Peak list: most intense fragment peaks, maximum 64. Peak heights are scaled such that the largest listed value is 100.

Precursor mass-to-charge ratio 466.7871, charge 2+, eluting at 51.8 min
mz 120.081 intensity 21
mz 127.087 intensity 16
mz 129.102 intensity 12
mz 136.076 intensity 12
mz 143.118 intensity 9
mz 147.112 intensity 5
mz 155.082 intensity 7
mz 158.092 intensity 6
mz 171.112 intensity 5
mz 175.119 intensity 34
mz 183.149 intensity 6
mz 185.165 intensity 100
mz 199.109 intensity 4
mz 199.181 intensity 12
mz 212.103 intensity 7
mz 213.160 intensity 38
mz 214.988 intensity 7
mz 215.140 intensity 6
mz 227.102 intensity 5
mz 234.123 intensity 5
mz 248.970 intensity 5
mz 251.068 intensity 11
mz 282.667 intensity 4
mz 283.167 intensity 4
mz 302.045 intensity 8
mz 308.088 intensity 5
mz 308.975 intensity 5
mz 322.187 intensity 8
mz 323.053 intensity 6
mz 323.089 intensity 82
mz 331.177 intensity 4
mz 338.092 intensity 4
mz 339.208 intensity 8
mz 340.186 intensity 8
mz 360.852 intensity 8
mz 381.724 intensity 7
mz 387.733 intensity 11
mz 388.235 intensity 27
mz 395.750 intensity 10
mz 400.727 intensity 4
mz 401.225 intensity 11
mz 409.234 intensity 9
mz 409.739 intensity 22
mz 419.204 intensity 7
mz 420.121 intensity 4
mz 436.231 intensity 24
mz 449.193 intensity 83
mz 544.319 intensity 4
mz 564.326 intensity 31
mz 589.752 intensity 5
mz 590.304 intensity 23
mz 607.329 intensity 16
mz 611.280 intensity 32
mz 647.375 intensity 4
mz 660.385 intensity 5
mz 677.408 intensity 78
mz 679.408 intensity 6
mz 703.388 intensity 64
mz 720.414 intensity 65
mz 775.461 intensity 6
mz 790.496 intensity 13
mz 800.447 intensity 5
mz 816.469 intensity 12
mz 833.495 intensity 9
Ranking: unassigned

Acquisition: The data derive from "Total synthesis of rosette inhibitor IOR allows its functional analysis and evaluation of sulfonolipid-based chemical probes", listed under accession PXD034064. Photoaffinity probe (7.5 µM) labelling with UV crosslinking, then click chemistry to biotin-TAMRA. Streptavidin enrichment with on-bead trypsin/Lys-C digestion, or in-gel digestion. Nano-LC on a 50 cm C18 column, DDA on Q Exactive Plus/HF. Enzymatic digestion was performed using trypsin.